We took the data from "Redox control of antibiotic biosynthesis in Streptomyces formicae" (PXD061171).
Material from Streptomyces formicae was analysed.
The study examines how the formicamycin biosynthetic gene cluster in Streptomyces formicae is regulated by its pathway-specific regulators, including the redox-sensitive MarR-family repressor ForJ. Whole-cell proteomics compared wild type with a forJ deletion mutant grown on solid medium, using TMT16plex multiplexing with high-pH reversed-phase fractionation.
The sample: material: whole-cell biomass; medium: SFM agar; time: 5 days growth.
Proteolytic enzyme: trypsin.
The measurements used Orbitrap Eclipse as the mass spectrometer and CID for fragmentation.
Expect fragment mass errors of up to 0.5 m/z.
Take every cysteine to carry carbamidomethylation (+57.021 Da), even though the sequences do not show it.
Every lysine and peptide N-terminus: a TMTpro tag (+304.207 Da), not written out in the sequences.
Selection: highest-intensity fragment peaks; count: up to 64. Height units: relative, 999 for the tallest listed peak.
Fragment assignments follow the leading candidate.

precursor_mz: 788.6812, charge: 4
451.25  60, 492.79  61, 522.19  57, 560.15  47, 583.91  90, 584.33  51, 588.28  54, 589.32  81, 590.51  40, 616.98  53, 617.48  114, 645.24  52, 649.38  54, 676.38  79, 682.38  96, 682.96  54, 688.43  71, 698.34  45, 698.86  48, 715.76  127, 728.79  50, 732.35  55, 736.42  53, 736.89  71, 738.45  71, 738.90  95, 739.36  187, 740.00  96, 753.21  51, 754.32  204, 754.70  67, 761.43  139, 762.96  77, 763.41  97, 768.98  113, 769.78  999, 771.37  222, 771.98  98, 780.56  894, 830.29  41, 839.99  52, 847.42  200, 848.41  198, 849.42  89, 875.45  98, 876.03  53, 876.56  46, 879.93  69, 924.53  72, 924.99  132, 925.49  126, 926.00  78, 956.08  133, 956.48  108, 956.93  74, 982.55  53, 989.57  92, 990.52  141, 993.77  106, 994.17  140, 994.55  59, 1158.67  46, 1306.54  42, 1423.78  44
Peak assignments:
ion	m/z
y5+	645.24
y7+ +SD	847.42
b5++	589.32
b7++ +NA	682.38
b8++ +I	738.90
b11++ +SDA	875.45
b12++ +V	924.99
Hits: {"KLDLVNAISDAVDENVSDEDILR": "90%"}
Theoretical neutral mass: 3150.6905 Da
Precursor error: +1.6 ppm
Cleavages seen: 7 of 22
Protein's organism: Streptomyces formicae
Measured neutral mass: 3150.696 Da